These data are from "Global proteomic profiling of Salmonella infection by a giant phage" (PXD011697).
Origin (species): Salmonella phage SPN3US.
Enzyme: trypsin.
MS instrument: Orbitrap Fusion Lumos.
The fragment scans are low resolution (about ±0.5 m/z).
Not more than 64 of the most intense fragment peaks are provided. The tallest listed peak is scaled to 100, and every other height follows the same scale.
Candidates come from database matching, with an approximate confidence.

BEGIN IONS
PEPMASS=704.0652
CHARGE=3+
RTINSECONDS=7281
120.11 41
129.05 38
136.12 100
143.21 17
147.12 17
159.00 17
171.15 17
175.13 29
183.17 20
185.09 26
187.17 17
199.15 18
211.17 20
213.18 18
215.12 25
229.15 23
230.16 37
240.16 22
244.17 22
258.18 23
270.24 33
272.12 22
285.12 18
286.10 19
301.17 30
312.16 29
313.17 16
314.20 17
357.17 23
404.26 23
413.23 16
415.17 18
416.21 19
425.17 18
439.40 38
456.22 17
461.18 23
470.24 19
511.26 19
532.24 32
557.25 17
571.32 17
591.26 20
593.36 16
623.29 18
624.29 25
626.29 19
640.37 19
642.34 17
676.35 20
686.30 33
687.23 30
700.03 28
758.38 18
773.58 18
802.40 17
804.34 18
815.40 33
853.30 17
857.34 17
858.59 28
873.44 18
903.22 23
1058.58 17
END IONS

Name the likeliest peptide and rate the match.
TQAPLIDSLLNEIGIAGGSLK - 99%

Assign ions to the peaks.
147.12 → y1
404.26 → y4
461.18 → y5
532.24 → y6
815.40 → y9
1058.58 → y11
686.30 → y14²⁺
230.16 → b2
301.17 → b3
511.26 → b5
624.29 → b6
129.05 → y1-H2O
873.44 → b18-H2O²⁺